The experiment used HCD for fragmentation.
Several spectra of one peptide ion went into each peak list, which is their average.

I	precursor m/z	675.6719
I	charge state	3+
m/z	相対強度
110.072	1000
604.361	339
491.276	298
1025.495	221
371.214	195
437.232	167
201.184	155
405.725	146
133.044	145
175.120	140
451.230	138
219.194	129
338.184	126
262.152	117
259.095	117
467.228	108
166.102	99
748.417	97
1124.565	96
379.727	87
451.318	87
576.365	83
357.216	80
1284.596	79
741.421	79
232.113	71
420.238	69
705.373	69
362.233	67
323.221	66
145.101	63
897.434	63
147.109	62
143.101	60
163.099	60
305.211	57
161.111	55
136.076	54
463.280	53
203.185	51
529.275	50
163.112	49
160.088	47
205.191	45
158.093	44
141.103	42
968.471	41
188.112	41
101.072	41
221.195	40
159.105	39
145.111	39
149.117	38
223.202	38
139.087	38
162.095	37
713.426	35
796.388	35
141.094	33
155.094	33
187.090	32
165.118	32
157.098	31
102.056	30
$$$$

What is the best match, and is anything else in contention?
* [+304.2054]-GELHC[+57.0215]VGATTLDEYR - 0.99

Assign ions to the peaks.
102.056 -> immonium E | 110.072 -> immonium H | 133.044 -> immonium C(cam) | 136.076 -> immonium Y | 157.098 -> internal VG | 158.093 -> y1-NH3 | 175.120 -> y1 | 305.211 -> tag ion | 338.184 -> y2 | 362.233 -> b1 | 371.214 -> b4^2+ | 451.230 -> b5^2+ | 463.280 -> a2 | 467.228 -> y3 | 491.276 -> b2 | 529.275 -> b7^2+ | 576.365 -> a3 | 604.361 -> b3 | 713.426 -> a4 | 741.421 -> b4 | 796.388 -> y6 | 897.434 -> y7 | 968.471 -> y8 | 1025.495 -> y9 | 1124.565 -> y10 | 1284.596 -> y11